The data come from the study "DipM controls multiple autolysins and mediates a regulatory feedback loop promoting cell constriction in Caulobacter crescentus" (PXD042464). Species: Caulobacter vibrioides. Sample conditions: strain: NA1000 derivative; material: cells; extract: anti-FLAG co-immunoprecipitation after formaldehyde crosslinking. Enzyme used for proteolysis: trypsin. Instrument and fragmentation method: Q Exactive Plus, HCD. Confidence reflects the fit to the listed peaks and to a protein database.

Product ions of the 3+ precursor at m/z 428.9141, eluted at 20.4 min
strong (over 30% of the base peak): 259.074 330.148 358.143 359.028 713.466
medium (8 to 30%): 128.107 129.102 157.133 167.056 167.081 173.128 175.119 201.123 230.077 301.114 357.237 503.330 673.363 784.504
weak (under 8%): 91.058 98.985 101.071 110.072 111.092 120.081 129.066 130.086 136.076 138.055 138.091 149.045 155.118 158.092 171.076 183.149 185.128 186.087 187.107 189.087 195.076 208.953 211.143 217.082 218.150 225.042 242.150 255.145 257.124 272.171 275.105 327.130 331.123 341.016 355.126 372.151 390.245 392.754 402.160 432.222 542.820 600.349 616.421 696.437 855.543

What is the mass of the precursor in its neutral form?
In daltons, 1283.720, from (m/z − 1.00728) × 3.

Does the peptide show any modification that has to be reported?
Modifications to report: none.

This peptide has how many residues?
12 amino acid residues.

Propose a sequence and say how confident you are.
VTDNAAPLLSKR (confidence 99%)

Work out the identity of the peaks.
y(6) 713.466, a(2) 173.128, y(6)(2+) 357.237, y(1) 175.119, internal-DNA 301.114, y(4) 503.330, y(7) 784.504, b(2) 201.123, y(3) 390.245, y(8) 855.543, internal-TDNA 402.160, internal-TDN 331.123, y(7)(2+) 392.754, y(1)-NH3 158.092, internal-NAA 257.124, y(6)-NH3 696.437, internal-DNAA 372.151